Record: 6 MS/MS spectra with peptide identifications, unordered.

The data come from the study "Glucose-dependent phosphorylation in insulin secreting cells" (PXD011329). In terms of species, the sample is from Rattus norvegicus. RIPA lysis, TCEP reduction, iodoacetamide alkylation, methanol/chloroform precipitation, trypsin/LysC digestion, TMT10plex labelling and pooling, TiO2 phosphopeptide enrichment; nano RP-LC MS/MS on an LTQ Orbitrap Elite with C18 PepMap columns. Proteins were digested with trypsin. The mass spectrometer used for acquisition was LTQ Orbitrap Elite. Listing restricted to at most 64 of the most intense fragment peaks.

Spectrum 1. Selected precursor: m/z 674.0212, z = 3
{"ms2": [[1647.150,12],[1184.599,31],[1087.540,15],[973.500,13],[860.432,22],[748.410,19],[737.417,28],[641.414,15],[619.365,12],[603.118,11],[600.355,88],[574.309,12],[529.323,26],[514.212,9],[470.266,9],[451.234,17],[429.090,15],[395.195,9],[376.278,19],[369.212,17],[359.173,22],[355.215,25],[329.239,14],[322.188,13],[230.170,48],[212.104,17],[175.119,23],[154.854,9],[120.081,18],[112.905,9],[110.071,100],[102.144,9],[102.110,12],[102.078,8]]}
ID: [+229.1629]-VAEAHVPNFIFDEFR, probability 99%
Error: +0.0 ppm
Explained intensity: 62%
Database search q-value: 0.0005
Source protein: WASH complex subunit 5 (rCG_59552, A6HRM1)
Matched peaks:
110.071 H immonium
120.081 F immonium
175.119 y1+
212.104 PN internal
230.170 cleaved tag
322.188 y2+
329.239 b1+
359.173 PNF internal
369.212 b5++
451.234 y3+
529.323 b3+
600.355 b4+
737.417 b5+
1087.540 y8+

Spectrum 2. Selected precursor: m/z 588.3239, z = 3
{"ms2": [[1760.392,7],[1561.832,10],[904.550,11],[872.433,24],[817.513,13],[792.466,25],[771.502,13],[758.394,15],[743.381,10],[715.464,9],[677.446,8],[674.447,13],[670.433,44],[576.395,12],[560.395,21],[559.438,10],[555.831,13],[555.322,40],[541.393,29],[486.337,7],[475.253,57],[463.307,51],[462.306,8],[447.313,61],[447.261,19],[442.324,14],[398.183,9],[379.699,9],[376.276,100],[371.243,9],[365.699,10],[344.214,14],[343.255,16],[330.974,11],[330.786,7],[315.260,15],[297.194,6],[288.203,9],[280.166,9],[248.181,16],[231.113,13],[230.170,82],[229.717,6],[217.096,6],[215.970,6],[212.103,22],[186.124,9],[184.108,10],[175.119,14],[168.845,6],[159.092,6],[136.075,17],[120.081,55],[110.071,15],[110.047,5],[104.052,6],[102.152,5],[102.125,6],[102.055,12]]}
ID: [+229.1629]-NMPWNVDTLSK[+229.1629], probability 99%
Error: +0.5 ppm
Explained intensity: 39%
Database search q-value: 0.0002
Source protein: Hsp90 co-chaperone Cdc37 (Cdc37, Q63692)
Matched peaks:
104.052 M immonium
159.092 W immonium
230.170 cleaved tag
344.214 b1+
376.276 y1+
398.183 PWN internal
447.261 a2+
463.307 y2+
475.253 b2+
576.395 y3+
677.446 y4+
758.394 b4+
792.466 y5+
872.433 b5+

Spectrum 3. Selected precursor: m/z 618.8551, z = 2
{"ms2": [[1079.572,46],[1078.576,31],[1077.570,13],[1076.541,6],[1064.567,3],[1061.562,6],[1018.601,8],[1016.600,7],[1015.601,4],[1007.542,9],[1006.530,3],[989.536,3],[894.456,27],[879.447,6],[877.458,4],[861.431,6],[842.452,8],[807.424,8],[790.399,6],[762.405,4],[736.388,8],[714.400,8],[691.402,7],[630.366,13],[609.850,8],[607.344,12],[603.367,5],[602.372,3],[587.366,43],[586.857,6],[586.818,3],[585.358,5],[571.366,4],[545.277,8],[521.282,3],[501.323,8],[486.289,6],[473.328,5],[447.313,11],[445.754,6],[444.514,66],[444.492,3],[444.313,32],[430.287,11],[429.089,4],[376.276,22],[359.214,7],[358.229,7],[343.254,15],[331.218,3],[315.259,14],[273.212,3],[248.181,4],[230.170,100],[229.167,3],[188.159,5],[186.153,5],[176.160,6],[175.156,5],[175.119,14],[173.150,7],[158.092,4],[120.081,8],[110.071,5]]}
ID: [+229.1629]-LSAEC[+57.0215]AK[+229.1629], probability 99%
Error: +0.6 ppm
Explained intensity: 38%
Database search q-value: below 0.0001
Source protein: Insulin-degrading enzyme (Ide, P35559)
Matched peaks:
230.170 cleaved tag
315.259 a1+
343.254 b1+
376.276 y1+
430.287 b2+
447.313 y2+
473.328 a3+
501.323 b3+
602.372 a4+
607.344 y3+
609.850 p-H2O++
630.366 b4+
736.388 y4+
762.405 a5+
790.399 b5+
807.424 y5+
861.431 b6+
894.456 y6+

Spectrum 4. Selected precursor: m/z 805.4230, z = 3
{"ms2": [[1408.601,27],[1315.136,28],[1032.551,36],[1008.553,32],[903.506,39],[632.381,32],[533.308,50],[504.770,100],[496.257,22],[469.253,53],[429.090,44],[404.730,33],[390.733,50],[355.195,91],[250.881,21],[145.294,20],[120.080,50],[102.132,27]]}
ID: [+229.1629]-LHDNVEAVFQEAAEVALSSR, probability 90%
Error: +1.3 ppm
Explained intensity: 71%
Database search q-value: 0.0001
Matched peaks:
120.080 F immonium
355.195 b4++
404.730 b5++
469.253 b6++
496.257 b7-NH3++
504.770 b7++
533.308 y5+
632.381 y6+
903.506 y9+
1008.553 b7+
1032.551 y10+

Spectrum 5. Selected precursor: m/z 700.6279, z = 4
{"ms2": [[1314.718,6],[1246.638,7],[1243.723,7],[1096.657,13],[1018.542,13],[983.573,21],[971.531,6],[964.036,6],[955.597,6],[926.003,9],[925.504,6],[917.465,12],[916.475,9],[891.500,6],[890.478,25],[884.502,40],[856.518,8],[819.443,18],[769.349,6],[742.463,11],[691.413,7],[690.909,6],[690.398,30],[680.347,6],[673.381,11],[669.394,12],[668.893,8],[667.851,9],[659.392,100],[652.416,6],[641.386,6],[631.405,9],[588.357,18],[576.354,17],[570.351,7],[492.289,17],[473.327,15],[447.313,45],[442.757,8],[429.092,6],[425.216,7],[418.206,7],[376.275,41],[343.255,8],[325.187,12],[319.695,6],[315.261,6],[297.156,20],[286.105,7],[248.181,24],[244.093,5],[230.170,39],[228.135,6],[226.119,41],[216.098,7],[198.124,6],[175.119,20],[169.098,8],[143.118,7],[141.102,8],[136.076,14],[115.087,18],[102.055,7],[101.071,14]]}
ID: [+229.1629]-LGSTAPQVLNTSSPAQQAENEAK[+229.1629], probability 99%
Error: +0.3 ppm
Explained intensity: 64%
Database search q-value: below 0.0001
Source protein: NSFL1 cofactor p47 (Nsfl1c, O35987)
Matched peaks:
101.071 Q immonium
102.055 E immonium
141.102 AP-CO internal
169.098 AP internal
198.124 PQ-CO internal
216.098 NT internal
226.119 PQ internal
228.135 QV internal
230.170 cleaved tag
244.093 EN internal
297.156 APQ internal
315.261 a1+
325.187 PQV internal
343.255 b1+
376.275 y1+
425.216 PAQQ internal
447.313 y2+
570.351 b4-H2O+
576.354 y3+
588.357 b4+
641.386 b5-H2O+
659.392 b5+
690.398 y4+
819.443 y5+
884.502 b7+
890.478 y6+
983.573 b8+
1018.542 y7+
1096.657 b9+

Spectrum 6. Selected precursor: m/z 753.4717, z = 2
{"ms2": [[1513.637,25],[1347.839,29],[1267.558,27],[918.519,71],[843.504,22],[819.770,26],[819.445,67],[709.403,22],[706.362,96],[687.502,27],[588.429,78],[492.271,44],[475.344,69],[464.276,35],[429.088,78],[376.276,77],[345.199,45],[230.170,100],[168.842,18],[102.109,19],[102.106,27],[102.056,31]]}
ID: [+229.1629]-DFVDLVLVK[+229.1629], probability 99%
Error: +1.2 ppm
Explained intensity: 69%
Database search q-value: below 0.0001
Matched peaks:
230.170 cleaved tag
345.199 b1+
376.276 y1+
464.276 a2+
475.344 y2+
492.271 b2+
588.429 y3+
687.502 y4+
706.362 b4+
819.445 b5+
918.519 b6+